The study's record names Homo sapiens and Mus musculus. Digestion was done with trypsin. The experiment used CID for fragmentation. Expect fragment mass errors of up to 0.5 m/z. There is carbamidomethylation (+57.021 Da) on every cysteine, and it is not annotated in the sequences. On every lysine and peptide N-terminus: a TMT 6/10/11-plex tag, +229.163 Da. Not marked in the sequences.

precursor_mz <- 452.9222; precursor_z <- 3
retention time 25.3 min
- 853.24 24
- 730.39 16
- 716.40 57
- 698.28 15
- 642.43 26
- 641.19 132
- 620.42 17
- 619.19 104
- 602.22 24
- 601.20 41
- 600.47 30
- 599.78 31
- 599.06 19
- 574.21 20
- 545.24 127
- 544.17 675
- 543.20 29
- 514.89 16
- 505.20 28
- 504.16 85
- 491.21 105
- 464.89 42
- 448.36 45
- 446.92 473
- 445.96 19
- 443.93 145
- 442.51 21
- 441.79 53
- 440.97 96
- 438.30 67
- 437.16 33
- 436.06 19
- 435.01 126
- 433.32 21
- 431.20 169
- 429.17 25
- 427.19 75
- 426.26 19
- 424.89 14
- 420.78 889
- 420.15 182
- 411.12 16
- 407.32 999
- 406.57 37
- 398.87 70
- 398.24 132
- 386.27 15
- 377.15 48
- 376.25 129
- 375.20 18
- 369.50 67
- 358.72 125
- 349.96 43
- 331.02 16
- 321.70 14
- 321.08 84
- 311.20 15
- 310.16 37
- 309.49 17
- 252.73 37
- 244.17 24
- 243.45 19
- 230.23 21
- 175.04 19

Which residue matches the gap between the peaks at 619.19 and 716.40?
For a gap of 97.21, the match is proline (P), with residue mass 97.05.

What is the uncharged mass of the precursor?
1355.745 Da, from (m/z − 1.00728) × 3.

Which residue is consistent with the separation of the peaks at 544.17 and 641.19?
The step is 97.02; proline (P) has residue mass 97.05 and matches it.

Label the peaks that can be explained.
y1 (376.25), y2 (504.16), y2 2+ (252.73), y3 (619.19), y3 2+ (310.16), y4 (716.40), y4 2+ (358.72), y5 2+ (407.32), y6 2+ (464.89), b3 (429.17), b4 (544.17), b5 (641.19), b5 2+ (321.08), b7 (853.24), b7 2+ (427.19), y3-H2O (601.20), y5-H2O 2+ (398.24), b8 2+ or y7-H2O 2+ (491.21), parent-H2O 3+ (446.92), y2 iso1 (505.20), b4 iso1 (545.24)

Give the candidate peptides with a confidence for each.
AGADPPDQK (0.99)

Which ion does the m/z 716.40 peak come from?
Peak at m/z 716.40, assigned y4: the last 4 residues (PDQK), charge 1+.

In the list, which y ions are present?
y1, y2, y3, y4, y5 and y6.